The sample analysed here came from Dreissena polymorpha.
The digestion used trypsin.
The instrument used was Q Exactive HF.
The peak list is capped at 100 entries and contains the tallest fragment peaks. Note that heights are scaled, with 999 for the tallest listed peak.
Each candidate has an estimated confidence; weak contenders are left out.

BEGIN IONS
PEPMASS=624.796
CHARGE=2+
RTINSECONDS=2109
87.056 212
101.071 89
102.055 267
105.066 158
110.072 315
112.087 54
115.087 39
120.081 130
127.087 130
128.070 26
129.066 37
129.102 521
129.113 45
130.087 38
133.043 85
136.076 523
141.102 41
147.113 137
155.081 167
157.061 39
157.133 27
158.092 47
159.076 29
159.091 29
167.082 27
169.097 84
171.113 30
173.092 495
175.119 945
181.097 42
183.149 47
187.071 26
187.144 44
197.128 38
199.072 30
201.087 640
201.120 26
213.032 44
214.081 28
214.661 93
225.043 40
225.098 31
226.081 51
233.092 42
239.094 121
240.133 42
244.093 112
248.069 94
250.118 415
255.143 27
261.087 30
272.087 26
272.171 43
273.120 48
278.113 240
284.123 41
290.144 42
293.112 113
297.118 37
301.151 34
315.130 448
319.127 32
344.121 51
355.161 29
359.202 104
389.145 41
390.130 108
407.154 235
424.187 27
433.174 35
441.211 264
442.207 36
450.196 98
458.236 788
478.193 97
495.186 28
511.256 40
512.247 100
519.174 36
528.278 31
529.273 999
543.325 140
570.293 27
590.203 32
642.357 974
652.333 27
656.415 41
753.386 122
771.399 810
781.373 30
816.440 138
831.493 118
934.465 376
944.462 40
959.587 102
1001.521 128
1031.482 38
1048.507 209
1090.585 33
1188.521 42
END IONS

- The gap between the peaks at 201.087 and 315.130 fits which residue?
  Between the peaks lies a gap of 114.043, matching asparagine (N), for which the residue mass is 114.043.

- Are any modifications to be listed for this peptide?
  No, nothing to report.

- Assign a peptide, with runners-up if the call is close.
  AENYEIAPADR (confidence 99%)

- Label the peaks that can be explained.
  87.06 imm(N), 102.06 imm(E), 112.09 imm(R-NH3), 129.11 imm(R), 136.08 imm(Y), 141.10 internal AP-CO, 158.09 y(1)-NH3+, 159.08 internal AD-CO, 169.10 internal AP, 173.09 a(2)+, 175.12 y(1)+, 187.07 internal AD, 201.09 b(2)+, 226.08 internal EN-H2O, 240.13 internal APA, 244.09 internal EN, 250.12 internal NY-CO, 273.12 y(2)-NH3+, 278.11 internal NY, 284.12 internal PAD, 290.14 y(2)+, 293.11 internal YE, 297.12 b(3)-H2O+, 315.13 b(3)+, 355.16 internal APAD, 389.15 internal ENY-H2O, 407.15 internal ENY, 441.21 y(4)-NH3+, 450.20 a(4)+, 458.24 y(4)+, 478.19 b(4)+, 512.25 y(5)-NH3+, 529.27 y(5)+, 642.36 y(6)+, 753.39 y(7)-H2O+, 771.40 y(7)+, 934.47 y(8)+, 1031.48 y(9)-NH3+, 1048.51 y(9)+
Probably co-isolated: SC(cam)GQC(cam)IAISPR (2+, m/z 624.79): 248.07 b(2)+, 272.17 y(2)+, 359.20 y(3)+, 543.33 y(5)+, 816.44 y(7)+, 1001.52 y(9)+